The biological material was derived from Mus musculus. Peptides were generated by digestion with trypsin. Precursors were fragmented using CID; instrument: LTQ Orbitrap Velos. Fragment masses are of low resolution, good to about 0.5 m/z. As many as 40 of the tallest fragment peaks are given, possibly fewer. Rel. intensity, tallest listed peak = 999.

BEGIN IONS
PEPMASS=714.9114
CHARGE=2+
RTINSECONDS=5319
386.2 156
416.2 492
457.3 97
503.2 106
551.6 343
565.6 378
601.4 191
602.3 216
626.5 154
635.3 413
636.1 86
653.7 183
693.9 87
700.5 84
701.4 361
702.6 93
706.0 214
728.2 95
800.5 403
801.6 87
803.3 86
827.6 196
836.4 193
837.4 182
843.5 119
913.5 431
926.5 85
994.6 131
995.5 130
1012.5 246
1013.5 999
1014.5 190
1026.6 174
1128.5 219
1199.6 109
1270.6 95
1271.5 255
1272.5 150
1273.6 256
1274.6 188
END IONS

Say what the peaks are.
728.2 y5+
827.6 y6+ +V
926.5 y7+ +V
1013.5 y8+ +S
1128.5 y9+ +D
416.2 b2+ +(+229.16)-AD
503.2 b3+ +S
602.3 b4+ +V
701.4 b5+ +V
800.5 b6+ +V
913.5 b7+ +L
1026.6 b8+ +L
706.0 precursor-H2O++
702.6 b5+ 13C
801.6 b6+ 13C
1014.5 y8+ 13C

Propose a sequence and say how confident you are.
(+229.16)-ADSVVVLLC(+125.05)R - secure, 99%

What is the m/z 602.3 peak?
m/z 602.3 is identified as b4+, representing the first 4 residues (ADSV), charge 1+.

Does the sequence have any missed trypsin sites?
No site was missed.

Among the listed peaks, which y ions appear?
y5, y6, y7, y8 and y9.